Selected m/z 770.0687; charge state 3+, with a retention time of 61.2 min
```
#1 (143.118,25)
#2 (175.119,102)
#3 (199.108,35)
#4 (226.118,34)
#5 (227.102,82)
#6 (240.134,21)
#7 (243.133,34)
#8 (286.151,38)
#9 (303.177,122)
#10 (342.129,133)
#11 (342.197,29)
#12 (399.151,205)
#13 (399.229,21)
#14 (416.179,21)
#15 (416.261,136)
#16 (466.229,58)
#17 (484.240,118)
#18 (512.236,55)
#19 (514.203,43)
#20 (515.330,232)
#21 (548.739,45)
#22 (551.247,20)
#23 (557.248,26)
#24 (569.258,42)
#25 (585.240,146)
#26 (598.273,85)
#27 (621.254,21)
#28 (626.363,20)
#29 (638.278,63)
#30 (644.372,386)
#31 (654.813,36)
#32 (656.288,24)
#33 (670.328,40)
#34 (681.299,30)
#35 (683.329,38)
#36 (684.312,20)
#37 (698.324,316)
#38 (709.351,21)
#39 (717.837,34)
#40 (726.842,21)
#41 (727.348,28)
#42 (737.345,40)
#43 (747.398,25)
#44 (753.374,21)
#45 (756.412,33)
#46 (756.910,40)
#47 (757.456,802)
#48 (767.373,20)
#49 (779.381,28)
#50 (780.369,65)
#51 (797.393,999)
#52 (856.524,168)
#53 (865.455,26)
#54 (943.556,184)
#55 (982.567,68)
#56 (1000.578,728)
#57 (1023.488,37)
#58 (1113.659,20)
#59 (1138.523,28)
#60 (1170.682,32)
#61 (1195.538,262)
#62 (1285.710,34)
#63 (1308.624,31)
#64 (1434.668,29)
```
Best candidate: NFDHALVPEDGIGSVIEVLQR
Posterior probability: 0.99
Theoretical neutral mass: 2307.1859 Da; Backbone bonds with an ion: 16 of 20; Source protein: Cytosolic arginine sensor for mTORC1 subunit 1 (CASTOR1, Q8WTX7); Position in protein: 302-322; Precursor neutral mass: 2307.184 Da; Residues whose order the peaks leave open: N1-H4, P8-E9
Peak assignments: y1 = 175.119 | y2 = 303.177 | y3 = 416.261 | y4 = 515.330 | y5 = 644.372 | y6 = 757.456 | y7 = 856.524 | y8 = 943.556 | y9 = 1000.578 | y10 = 1113.659 | y11 = 1170.682 | y12 = 1285.710 | y14 2+ = 756.412 | b4 = 514.203 | b5 = 585.240 | b6 = 698.324 | b7 = 797.393 | b9 = 1023.488 | b10 = 1138.523 | b11 = 1195.538 | b11 2+ = 598.273 | b12 = 1308.624 | b12 2+ = 654.813 | b13 2+ = 683.329 | b14 2+ = 726.842 | y2-NH3 = 286.151 | y5-H2O = 626.363 | y9-H2O = 982.567 | y14-H2O 2+ = 747.398 | b6-NH3 = 681.299 | b7-H2O = 779.381 | b7-NH3 = 780.369 | b14-H2O = 1434.668 | b14-H2O 2+ = 717.837 | b15-H2O 2+ = 767.373 | a5 = 557.248 | a6 = 670.328 | int. PE-CO = 199.108 | int. PE = 227.102 | int. IE = 243.133 | int. PED = 342.129 | int. PEDG = 399.151 | int. PEDGI = 512.236 | int. PEDGIG = 569.258 | b14 2+ M+1 = 727.348 | y14 2+ M+1 = 756.910

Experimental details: The sample was taken from Homo sapiens. Fragmentation method: HCD.